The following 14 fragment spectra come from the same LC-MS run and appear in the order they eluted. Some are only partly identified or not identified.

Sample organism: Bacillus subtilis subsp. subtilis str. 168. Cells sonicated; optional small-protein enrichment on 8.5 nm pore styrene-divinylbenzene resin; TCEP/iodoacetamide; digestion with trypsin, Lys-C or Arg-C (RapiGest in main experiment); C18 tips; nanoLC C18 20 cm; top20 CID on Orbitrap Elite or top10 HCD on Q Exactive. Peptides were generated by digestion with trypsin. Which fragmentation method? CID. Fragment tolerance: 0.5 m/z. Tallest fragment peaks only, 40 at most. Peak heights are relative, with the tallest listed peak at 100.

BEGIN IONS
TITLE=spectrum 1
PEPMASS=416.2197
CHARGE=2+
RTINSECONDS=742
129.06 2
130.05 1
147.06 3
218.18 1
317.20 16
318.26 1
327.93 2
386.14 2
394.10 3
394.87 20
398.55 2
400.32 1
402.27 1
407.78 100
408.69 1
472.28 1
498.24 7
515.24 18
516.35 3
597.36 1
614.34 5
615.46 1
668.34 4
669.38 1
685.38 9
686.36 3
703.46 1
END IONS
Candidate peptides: {"[+43.0058]-RAEDVAK": "probable, 85%", "other": "outside chance, 15%"}
Molecular formula: C33H58N12O13; Error: +0.3 ppm; Stretches of unproven order: R1-D4
Marked peaks:
129.06,y_1-H2O
147.06,y_1
218.18,y_2
317.20,y_3
498.24,b_4-NH3
515.24,b_4
516.35,b_4 M+1
668.34,b_6-NH3
669.38,b_6-NH3 M+1
685.38,b_6
686.36,b_6 M+1

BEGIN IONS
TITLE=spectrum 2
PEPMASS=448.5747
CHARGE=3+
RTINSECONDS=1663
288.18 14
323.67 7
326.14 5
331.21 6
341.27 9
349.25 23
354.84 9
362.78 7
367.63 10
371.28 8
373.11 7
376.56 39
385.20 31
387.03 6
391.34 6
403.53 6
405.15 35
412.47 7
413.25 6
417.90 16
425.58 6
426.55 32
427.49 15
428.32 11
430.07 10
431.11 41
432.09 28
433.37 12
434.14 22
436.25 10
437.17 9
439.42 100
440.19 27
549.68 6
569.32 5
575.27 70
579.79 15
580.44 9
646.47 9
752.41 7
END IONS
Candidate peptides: no peptide assigned

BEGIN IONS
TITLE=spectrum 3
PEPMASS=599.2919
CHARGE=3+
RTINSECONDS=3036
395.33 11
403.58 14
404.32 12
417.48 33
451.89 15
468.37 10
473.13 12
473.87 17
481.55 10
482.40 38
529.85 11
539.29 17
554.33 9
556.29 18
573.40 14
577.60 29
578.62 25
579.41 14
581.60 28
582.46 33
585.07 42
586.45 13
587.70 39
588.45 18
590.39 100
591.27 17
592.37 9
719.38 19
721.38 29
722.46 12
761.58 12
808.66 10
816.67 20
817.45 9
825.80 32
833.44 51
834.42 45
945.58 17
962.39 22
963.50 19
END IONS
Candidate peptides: {"[+43.0058]-YRTKEIENEWEQK": "uncertain, 45%", "YRTK[+43.0058]EIENEWEQK": "uncertain, 45%"}
Positional isomers that this scan does not fully resolve.
Marked peaks, assuming the first:
404.32,y_3
417.48,y_6²⁺
482.40,b_7²⁺
539.29,b_8²⁺
590.39,y_4
591.27,y_4 M+1
719.38,y_5
721.38,b_5
722.46,b_5 M+1
761.58,b_11²⁺
825.80,b_12²⁺
833.44,y_6
962.39,y_7

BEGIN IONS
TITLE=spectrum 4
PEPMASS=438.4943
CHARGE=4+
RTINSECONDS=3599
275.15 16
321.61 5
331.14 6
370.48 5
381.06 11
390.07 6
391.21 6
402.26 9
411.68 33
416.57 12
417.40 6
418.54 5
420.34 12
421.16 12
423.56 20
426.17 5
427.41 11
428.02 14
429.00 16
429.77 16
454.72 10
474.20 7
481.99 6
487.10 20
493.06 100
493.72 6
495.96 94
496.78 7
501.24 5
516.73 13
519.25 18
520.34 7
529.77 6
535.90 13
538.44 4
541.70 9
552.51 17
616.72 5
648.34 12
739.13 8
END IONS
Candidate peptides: {"[+43.0058]-RIGITRLHLEEDAGK": "favoured, 70%", "other": "outside chance, 30%"}
Marked peaks:
275.15,y_3
381.06,y_7²⁺
411.68,b_10³⁺
427.41,b_7²⁺
454.72,b_11³⁺
493.06,b_12³⁺
495.96,b_8²⁺
501.24,y_5-H2O
516.73,b_13³⁺
519.25,y_5
520.34,y_5 M+1
535.90,b_14³⁺
552.51,b_9²⁺
648.34,y_6
739.13,b_12²⁺

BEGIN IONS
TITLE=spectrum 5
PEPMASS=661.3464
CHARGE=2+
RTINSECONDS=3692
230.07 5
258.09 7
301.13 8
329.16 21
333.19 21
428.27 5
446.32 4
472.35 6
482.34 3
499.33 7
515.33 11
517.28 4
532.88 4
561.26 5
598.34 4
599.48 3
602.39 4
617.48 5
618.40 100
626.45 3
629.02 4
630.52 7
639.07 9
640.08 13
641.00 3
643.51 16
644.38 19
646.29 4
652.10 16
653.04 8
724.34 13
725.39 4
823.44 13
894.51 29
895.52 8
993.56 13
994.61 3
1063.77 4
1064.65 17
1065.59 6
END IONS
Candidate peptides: {"[+57.0215]-SLAVAVYNHYK": "uncertain, 60%", "other": "uncertain, 40%"}
Marked peaks:
230.07,a_2
258.09,b_2
301.13,a_3
329.16,b_3
428.27,b_4
499.33,b_5
532.88,y_9²⁺
561.26,y_4
598.34,b_6
724.34,y_5
725.39,y_5 M+1
823.44,y_6
894.51,y_7
895.52,y_7 M+1
993.56,y_8
1064.65,y_9
1065.59,y_9 M+1

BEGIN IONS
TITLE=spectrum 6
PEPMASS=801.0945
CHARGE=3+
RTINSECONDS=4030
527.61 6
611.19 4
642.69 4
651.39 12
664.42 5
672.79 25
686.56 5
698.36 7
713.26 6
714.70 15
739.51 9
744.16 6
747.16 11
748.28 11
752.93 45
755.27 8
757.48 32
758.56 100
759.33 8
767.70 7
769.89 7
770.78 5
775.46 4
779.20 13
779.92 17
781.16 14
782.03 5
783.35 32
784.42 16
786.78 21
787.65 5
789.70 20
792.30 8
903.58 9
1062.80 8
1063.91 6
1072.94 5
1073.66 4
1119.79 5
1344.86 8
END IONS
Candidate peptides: {"[+43.0058]-GRSLTLRPEGTAAAVRAFNENK": "outside chance, 35%", "other": "favoured, 65%"}
Marked peaks:
651.39,y_5
714.70,b_20³⁺
739.51,y_14²⁺
779.20,y_15-H2O²⁺ or y_15-NH3²⁺
1072.94,y_20²⁺

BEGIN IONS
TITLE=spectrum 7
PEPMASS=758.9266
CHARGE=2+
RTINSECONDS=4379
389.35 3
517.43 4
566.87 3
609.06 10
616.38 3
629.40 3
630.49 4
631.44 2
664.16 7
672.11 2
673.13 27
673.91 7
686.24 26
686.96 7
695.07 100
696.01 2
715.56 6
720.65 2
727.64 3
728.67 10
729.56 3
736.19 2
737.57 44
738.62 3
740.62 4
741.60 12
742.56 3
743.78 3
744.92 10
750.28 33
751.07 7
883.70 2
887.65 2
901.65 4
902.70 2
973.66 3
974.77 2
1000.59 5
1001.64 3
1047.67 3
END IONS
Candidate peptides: {"[+43.0058]-ESTVRGVVETLRK": "uncertain, 40%", "other": "uncertain, 60%"}
Marked peaks:
517.43,y_4
616.38,b_5
673.13,y_12²⁺
686.24,b_12²⁺
727.64,y_6-H2O
728.67,y_6-NH3
729.56,y_6-NH3 M+1
750.28,precursor-H2O²⁺
883.70,y_8-H2O
901.65,y_8
902.70,y_8 M+1
1000.59,b_9
1001.64,b_9 M+1

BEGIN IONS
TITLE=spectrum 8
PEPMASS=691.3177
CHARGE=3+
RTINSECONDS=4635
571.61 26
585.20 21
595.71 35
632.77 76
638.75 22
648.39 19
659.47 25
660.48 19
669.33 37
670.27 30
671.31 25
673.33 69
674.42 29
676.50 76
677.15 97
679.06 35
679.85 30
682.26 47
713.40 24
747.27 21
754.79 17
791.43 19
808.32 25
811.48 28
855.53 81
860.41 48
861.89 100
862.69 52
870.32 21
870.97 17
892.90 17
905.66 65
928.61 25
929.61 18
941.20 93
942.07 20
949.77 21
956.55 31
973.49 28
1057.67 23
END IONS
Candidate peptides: {"[+43.0058]-DEYKNDYQLFQHDVSK": "favoured, 80%", "other": "outside chance, 20%"}
Marked peaks:
585.20,y_5
595.71,y_14³⁺
632.77,y_10²⁺
638.75,y_15³⁺
713.40,y_6
747.27,y_12²⁺
808.32,b_6
811.48,y_13²⁺
860.41,y_7
870.32,b_13²⁺
892.90,y_14²⁺
973.49,y_8

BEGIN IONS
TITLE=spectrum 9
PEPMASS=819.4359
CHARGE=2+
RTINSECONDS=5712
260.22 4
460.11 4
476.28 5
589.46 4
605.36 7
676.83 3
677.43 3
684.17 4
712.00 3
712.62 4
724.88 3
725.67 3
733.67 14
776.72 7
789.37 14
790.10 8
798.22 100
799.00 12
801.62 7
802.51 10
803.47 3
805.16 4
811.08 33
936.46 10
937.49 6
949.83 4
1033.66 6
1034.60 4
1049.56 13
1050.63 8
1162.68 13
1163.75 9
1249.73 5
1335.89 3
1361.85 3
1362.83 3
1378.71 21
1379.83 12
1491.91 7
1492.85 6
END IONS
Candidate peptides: {"[+43.0058]-GYANRPSFLISEIK": "probable, 85%", "other": "outside chance, 15%"}
Molecular formula: C74H116N20O22; Error: -0.0 ppm; Stretches of unproven order: G1-R5, P6-S7
Marked peaks:
260.22,y_2
476.28,y_4
589.46,y_5
605.36,b_5
789.37,b_7
936.46,b_8
937.49,b_8 M+1
1033.66,y_9
1034.60,y_9 M+1
1049.56,b_9
1050.63,b_9 M+1
1162.68,b_10
1163.75,b_10 M+1
1249.73,b_11
1378.71,b_12
1379.83,b_12 M+1
1491.91,b_13
1492.85,b_13 M+1

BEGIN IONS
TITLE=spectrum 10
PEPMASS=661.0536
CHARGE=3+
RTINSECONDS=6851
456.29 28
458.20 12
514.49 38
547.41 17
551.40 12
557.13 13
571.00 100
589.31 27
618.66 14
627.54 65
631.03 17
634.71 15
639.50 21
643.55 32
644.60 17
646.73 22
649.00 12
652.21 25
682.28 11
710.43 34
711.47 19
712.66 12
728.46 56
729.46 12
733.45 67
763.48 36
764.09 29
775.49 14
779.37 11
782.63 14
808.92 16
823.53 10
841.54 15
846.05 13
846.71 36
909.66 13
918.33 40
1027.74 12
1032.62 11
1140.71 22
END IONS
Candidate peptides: {"[+57.0215]-VRVANSITELIGNTPIVK": "uncertain, 40%", "other": "uncertain, 60%"}
Marked peaks:
456.29,y_4
514.49,b_9²⁺
571.00,b_10²⁺
627.54,b_11²⁺
728.46,y_7
729.46,y_7 M+1
763.48,b_14²⁺
823.53,y_8-H2O
841.54,y_8
918.33,b_17²⁺
1027.74,b_9
1140.71,b_10

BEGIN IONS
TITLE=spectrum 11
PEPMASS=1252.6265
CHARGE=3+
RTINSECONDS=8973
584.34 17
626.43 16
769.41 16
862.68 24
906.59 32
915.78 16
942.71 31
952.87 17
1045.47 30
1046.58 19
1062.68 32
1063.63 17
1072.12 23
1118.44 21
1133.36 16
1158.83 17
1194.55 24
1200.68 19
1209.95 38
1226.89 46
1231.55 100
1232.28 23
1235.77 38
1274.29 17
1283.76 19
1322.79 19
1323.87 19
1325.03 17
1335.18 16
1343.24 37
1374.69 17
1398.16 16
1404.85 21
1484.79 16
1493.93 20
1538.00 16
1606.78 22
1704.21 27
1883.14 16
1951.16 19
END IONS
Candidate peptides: {"[+43.0058]-EYGSRIIEAMETNEPFTFGGNVLNTGLITNLPSK": "outside chance, 35%", "other": "favoured, 65%"}
Marked peaks:
769.41,b_13²⁺
862.68,b_7
942.71,y_9
1045.47,y_20²⁺
1062.68,b_9
1063.63,b_9 M+1
1322.79,b_11
1323.87,b_11 M+1
1538.00,b_13

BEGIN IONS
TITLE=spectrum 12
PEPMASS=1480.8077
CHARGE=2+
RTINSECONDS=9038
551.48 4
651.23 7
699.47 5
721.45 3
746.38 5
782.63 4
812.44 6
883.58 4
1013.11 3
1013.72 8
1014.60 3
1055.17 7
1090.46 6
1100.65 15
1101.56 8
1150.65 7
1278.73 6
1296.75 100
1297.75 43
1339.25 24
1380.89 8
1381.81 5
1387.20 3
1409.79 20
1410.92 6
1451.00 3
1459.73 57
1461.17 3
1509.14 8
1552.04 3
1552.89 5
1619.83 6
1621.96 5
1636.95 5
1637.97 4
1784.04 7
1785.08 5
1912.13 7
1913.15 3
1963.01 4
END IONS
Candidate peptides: {"[+43.0058]-GALPTWLAPVQFQVIPVSPAVHLDYAK": "outside chance, 35%", "other": "favoured, 65%"}
Marked peaks:
746.38,y_6
782.63,b_7
883.58,y_16-H2O²⁺
1013.72,y_9
1014.60,y_9 M+1
1100.65,y_10
1101.56,y_10 M+1
1278.73,y_12-H2O
1296.75,y_12
1297.75,y_12 M+1
1409.79,y_13
1410.92,y_13 M+1
1552.04,b_14
1784.04,y_16
1785.08,y_16 M+1
1912.13,y_17
1913.15,y_17 M+1

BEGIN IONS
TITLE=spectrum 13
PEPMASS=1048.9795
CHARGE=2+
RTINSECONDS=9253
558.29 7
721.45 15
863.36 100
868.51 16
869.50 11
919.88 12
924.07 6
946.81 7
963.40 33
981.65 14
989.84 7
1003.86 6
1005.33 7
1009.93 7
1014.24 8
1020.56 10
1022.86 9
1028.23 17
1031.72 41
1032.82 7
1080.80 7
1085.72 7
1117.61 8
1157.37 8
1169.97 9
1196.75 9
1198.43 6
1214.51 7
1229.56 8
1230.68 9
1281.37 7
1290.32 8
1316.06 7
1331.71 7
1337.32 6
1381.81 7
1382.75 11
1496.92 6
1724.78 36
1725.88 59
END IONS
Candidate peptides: {"[+43.0058]-ESIPDMDADVLFYFTYK": "probable, 85%", "other": "outside chance, 15%"}
Molecular formula: C97H137N19O31S; Error: -0.2 ppm; Stretches of unproven order: P4-M6, D7-D9, F14-K17
Marked peaks:
558.29,y_4
721.45,y_5
863.36,y_14²⁺
868.51,y_6
869.50,y_6 M+1
919.88,y_15²⁺
963.40,y_16²⁺
981.65,y_7
1080.80,y_8
1229.56,b_11
1381.81,y_11
1724.78,y_14

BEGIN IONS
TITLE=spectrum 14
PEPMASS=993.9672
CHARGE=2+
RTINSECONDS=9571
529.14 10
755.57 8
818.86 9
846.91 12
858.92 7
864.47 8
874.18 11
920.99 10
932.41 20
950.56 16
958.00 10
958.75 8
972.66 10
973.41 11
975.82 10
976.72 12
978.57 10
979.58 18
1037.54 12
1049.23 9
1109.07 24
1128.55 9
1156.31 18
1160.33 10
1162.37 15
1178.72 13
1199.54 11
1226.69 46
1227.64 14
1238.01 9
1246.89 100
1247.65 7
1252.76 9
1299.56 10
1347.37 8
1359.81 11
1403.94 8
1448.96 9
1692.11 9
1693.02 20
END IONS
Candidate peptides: {"[+43.0058]-NEELVSYQQLMAGWIY": "uncertain, 40%", "other": "uncertain, 60%"}
Marked peaks:
529.14,b_4
1359.81,y_11
1693.02,b_14